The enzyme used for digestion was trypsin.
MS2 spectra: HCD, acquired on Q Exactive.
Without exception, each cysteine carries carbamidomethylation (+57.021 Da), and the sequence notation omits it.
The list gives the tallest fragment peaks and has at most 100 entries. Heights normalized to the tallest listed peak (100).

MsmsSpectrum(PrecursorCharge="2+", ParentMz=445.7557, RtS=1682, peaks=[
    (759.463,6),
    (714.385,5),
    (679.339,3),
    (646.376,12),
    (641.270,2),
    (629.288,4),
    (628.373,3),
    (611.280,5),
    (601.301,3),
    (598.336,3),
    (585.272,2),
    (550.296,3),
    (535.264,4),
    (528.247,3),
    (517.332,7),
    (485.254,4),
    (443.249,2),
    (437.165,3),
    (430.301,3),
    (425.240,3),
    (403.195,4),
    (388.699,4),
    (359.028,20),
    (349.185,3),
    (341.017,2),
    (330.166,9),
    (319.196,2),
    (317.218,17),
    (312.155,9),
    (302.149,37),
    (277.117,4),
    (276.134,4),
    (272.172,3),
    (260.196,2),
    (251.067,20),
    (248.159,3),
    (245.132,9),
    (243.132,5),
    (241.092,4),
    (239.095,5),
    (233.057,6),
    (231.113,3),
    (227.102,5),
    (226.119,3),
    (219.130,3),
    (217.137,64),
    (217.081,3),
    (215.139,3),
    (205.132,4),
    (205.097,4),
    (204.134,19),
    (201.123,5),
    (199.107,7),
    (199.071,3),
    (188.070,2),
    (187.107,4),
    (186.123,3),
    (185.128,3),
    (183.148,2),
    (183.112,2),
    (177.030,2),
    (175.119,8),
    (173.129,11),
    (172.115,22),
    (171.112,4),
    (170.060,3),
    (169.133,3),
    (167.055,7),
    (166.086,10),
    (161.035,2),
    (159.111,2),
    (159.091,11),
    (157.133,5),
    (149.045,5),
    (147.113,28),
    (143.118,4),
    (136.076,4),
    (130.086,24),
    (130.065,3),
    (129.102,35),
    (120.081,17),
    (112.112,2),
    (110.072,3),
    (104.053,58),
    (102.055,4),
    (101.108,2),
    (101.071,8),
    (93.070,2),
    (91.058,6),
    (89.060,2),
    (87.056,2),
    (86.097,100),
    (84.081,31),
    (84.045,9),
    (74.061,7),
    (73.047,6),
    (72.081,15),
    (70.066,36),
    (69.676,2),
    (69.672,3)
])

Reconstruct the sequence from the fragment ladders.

At charge 2+, a precursor m/z of 445.7557 gives a neutral mass of 889.497 Da.

From a start of water plus a proton (19.018), the y ions read from the C-terminal end:
y1 147.113: +128.095 = K
y2 204.134: +57.021 = G
y3 317.218: +113.084 = L/I
y4 430.301: +113.083 = L/I
y5 517.332: +87.031 = S
y6 646.376: +129.044 = E
y7 759.463: +113.087 = L/I
Subtracting the last y ion from MH+: 131.04 = M

The peptide MLESILGK is the match, with a theoretical mass of 889.494 Da. Note that the steps do not separate L from I.

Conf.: 0.99
Marked peaks: 147.113 y1; 204.134 y2; 317.218 y3; 430.301 y4; 517.332 y5; 646.376 y6; 759.463 y7; 245.132 b2; 129.102 y1-H2O; 130.086 y1-NH3; 186.123 y2-H2O; 187.107 y2-NH3; 217.137 a2; 312.155 LES-H2O internal; 330.166 LES internal; 443.249 LESI internal; 84.045 Imm-E-H2O; 84.081 Imm-K-NH3; 86.097 Imm-L/I; 101.108 Imm-K; 102.055 Imm-E; 104.053 Imm-M